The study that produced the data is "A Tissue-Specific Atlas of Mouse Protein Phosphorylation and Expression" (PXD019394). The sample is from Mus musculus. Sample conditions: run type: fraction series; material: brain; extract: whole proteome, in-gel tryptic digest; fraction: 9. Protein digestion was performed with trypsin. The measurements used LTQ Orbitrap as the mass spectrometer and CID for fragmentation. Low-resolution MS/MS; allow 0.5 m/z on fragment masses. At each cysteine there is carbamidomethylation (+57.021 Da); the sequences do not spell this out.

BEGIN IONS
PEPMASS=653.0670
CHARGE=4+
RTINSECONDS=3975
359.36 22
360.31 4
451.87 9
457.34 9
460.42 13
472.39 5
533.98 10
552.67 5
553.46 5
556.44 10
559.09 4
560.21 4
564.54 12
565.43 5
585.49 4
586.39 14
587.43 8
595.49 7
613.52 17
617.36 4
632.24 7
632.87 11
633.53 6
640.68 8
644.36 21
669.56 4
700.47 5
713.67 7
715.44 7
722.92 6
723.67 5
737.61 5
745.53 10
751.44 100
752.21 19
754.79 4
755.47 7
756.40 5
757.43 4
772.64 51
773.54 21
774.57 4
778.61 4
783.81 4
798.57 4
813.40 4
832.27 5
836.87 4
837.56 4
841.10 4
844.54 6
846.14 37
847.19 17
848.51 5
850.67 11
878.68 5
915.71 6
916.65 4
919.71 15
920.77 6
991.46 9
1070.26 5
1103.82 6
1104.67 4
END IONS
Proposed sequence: CEQCQSVVKPDIVFFGENLPSR - 0.90
Monoisotopic mass: 2608.2414 Da
Error: -1.0 ppm
Bond coverage: 8 of 21
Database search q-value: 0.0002
Order not fixed by the main ion series: C1-V8, K9-I12, F15-G16, P20-R22
Marked peaks: 359.36 (y3+), 472.39 (y4+), 586.39 (y5+), 715.44 (y6+), 460.42 (y8++), 533.98 (y9++), 991.46 (b8+), 722.92 (b12++), 846.14 (b14++), 850.67 (y15-H2O++), 772.64 (y7+ or b13++), 919.71 (y8+ or b15++), 360.31 (y3+ isotope)